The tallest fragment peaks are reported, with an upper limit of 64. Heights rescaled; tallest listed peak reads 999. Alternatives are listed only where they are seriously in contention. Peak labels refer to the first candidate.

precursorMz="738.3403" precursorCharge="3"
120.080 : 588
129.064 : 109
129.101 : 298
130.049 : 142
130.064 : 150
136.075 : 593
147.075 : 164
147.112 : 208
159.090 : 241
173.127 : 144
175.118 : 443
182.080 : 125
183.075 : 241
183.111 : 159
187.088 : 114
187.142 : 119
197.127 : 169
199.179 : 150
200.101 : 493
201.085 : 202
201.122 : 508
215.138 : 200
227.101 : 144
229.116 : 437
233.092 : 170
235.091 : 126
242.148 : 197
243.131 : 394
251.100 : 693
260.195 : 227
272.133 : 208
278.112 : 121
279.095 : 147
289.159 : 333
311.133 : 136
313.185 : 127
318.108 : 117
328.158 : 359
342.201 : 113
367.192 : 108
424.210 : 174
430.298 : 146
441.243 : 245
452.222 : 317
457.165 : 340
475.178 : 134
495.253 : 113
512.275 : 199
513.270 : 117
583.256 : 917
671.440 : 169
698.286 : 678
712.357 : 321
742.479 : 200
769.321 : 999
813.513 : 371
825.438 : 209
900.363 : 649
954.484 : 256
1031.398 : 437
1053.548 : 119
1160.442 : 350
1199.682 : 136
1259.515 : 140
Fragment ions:
imm Y	136.075
y1	175.118
b2-NH3	183.075
b2	200.101
internal-AE	201.085
internal-EV-CO	201.122
internal-EL-CO	215.138
internal-EV	229.116
internal-QL	242.148
internal-EL	243.131
y2-NH3	272.133
internal-YN	278.112
y2	289.159
b3-NH3	311.133
internal-QLA	313.185
internal-MAD	318.108
b3	328.158
internal-LEV	342.201
b4-NH3	424.210
b4	441.243
y3	452.222
b5-NH3	495.253
b5	512.275
y4	583.256
y5	698.286
b7	712.357
y6	769.321
b8	825.438
y7	900.363
b9	954.484
y8	1031.398
b10	1053.548
y9	1160.442
y10	1259.515
Rank 1: AQQLAAELEVEMMADMYNR
Est. probability: 99%
Alternatives: none
Formula: C92H149N25O32S3 | Explained intensity: 65% | Bond coverage: 16 of 18 | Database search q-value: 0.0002 | Taxon: Mus musculus | Measured neutral mass: 2211.999 Da | Residues the ladder does not order: A1-Q2, A6-E7

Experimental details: Material from Mus musculus was analysed. The proteins were cleaved with trypsin. The spectra come from Q Exactive HF, and fragmentation was by HCD.